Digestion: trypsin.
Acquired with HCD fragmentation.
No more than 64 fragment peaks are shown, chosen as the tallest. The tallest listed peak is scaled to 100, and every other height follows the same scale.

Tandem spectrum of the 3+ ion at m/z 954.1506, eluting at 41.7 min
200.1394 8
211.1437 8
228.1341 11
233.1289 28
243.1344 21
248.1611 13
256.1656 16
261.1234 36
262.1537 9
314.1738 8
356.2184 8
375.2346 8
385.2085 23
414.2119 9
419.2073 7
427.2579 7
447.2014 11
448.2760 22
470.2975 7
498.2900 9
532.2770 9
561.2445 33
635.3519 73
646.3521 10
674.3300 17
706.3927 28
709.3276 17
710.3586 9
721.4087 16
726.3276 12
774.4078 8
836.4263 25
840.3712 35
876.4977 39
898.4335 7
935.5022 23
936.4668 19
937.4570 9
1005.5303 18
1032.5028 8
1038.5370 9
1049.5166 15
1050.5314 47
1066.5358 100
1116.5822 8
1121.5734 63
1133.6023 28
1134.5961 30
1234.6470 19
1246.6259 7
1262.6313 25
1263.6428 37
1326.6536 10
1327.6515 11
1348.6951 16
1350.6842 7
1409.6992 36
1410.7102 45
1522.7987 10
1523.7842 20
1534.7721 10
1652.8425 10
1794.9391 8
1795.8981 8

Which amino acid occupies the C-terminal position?
That is lysine (K).

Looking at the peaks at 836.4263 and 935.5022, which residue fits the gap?
Measured gap 99.0759 versus residue mass 99.0684: a match to valine (V).

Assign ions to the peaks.
- a2, 200.1394
- b2, 228.1341
- y2, 248.1611
- internal-WNL, 414.2119
- internal-PYW, 447.2014
- y4, 448.2760
- internal-PYWN, 561.2445
- internal-PYWNL, 674.3300
- b6, 709.3276
- y7, 721.4087
- y8, 836.4263
- b7, 840.3712
- y9, 935.5022
- a9, 1038.5370
- b9-NH3, 1049.5166
- y10, 1050.5314
- b9, 1066.5358
- y11, 1121.5734
- y12, 1234.6470
- b11, 1326.6536
- b11 iso1, 1327.6515
- y13, 1348.6951
- y14, 1534.7721

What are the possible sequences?
NLETHNMLIPYWNLADVDSSVSLTK
Confidence: 0.99
Another precursor seems to contribute: AALELFEQEGLAPYLSR [z=2] - b3 256.1656, y3 375.2346, b4 385.2085, b5 498.2900, y5 635.3519, y6 706.3927, b7 774.4078, y8 876.4977, y9 1005.5303, y10 1133.6023, y11 1262.6313, y12 1409.6992, y13 1522.7987